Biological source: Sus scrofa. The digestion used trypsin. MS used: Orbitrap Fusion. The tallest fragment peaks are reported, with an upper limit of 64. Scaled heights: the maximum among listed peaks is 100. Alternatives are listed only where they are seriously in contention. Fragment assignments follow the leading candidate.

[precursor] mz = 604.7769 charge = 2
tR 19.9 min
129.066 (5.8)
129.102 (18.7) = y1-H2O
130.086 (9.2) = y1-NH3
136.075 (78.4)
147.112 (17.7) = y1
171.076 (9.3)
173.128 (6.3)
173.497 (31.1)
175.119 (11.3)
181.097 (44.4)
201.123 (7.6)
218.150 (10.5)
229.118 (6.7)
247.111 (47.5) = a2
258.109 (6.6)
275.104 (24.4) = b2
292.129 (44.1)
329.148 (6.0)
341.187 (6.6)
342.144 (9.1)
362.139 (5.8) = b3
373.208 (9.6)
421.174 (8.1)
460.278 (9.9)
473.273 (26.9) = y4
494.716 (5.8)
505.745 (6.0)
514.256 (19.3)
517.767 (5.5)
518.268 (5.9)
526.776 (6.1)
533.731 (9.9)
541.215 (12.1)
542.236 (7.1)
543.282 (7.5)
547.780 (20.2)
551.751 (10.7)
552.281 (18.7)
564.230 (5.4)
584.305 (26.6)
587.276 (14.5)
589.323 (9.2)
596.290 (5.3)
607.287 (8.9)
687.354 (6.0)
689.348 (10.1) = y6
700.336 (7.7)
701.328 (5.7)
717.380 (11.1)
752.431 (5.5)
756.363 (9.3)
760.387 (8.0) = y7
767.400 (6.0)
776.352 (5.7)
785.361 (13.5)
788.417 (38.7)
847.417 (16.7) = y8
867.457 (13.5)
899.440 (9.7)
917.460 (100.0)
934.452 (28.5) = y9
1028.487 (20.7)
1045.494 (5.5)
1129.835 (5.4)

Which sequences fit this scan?
C(+58.01)LSSATDPQTK
Probability correct: 0.99